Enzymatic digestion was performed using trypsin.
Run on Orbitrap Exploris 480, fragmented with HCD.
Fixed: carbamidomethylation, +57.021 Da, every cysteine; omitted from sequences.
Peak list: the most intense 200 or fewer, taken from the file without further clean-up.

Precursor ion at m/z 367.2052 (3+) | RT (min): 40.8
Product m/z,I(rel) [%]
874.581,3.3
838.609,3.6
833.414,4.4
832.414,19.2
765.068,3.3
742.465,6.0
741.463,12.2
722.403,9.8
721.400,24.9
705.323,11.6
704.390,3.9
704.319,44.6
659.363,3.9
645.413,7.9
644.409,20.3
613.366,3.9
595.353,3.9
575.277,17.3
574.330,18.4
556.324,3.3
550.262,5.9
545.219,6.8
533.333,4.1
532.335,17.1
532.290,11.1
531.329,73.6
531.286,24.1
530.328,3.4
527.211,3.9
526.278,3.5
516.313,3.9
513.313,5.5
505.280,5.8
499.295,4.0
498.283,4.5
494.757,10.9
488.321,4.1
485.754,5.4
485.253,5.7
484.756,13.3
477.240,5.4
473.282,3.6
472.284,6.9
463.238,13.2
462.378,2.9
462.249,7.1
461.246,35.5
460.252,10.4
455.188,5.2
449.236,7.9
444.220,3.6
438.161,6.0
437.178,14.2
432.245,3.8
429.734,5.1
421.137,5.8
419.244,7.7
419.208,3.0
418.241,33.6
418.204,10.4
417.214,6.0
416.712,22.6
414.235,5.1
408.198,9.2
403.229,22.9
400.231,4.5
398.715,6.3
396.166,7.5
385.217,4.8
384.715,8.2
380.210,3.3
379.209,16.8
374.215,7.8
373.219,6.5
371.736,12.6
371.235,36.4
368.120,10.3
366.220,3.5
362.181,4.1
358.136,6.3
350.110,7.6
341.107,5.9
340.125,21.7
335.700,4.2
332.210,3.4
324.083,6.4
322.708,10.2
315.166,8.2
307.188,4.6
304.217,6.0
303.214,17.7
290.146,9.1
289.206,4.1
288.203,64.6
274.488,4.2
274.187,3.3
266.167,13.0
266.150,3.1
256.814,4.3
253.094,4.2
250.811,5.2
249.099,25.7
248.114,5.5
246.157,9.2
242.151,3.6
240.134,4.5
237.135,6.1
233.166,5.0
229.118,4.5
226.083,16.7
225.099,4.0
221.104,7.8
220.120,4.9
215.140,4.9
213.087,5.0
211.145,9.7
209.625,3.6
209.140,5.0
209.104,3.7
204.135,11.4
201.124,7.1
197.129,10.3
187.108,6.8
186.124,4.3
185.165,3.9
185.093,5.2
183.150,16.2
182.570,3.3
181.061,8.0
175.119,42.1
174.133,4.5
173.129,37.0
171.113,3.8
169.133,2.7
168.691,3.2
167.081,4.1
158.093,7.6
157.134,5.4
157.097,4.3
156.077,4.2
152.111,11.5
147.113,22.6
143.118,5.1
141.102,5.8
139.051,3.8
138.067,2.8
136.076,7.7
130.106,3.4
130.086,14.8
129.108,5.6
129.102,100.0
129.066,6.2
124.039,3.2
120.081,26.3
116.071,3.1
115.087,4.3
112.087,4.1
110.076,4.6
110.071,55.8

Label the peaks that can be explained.
110.07: imm. H | 112.09: imm. R-NH3 | 120.08: imm. F | 158.09: y1-NH3 | 175.12: y1 | 242.15: b2 | 246.16: y2 | 362.18: b3-NH3 | 374.22: y3 | 379.21: b3 | 380.21: b3 M+1 | 429.73: y7^2 | 444.22: y4-NH3 | 461.25: y4 | 462.25: y4 M+1 | 484.76: y8-H2O^2 | 498.28: a4 | 526.28: b4 | 556.32: y5-H2O | 574.33: y5 | 721.40: y6 | 722.40: y6 M+1

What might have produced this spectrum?
IQHFISQAR
Match confidence: firm, 99%
Probable co-eluting peptide: QNDPLLDRK, charge 3, m/z 366.87; its peaks: 147.11: y1 | 303.21: y2 | 358.14: b3 | 418.24: y3 | 455.19: b4 | 531.33: y4 | 644.41: y5 | 741.46: y6